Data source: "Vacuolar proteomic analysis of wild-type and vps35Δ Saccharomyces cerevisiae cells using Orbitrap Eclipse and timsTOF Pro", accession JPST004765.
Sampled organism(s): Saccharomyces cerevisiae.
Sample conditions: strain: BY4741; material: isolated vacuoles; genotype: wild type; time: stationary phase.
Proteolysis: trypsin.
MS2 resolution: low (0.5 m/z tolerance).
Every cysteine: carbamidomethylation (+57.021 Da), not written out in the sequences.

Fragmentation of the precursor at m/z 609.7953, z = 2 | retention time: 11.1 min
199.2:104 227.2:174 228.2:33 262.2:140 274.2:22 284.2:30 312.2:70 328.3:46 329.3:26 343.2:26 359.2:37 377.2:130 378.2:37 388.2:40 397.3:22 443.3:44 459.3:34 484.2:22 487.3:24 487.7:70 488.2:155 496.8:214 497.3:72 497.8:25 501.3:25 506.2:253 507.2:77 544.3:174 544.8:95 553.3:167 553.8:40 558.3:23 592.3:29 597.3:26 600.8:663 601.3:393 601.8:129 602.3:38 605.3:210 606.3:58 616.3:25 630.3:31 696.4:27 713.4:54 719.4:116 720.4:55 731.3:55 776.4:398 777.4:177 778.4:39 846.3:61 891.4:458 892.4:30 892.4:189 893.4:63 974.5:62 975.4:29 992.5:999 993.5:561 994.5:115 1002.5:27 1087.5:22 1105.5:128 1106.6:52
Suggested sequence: LLTDGNVEDDK, probability 0.99
Mods: none | Chemical formula: C50H83N13O22 | Error: -1.2 ppm | Explained intensity: 75% | Bonds covered: 9 of 10 | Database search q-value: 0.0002 | Protein match: Vacuolar membrane protease (PFF1, P38244) | Residues: 902-912 | Precursor neutral mass: 1217.576 Da | Stretches of unproven order: D10-K11
Peak labels:
a2: 199.2
b2: 227.2
y2: 262.2
b3: 328.3
y3-H2O: 359.2
y3: 377.2
y3 iso1: 378.2
b4: 443.3
y4-H2O: 488.2
y9 2+: 496.8
y4: 506.2
y4 iso1: 507.2
y10-H2O 2+: 544.3
y10 2+: 553.3
b6-NH3: 597.3
parent-H2O 2+: 600.8
y5: 605.3
y5 iso1: 606.3
b7-NH3: 696.4
b7: 713.4
y6: 719.4
y6 iso1: 720.4
y7: 776.4
y7 iso1: 777.4
y8: 891.4
y8 iso1: 892.4
y9-H2O: 974.5
y9: 992.5
y9 iso1: 993.5
y10-H2O: 1087.5
y10: 1105.5
y10 iso1: 1106.6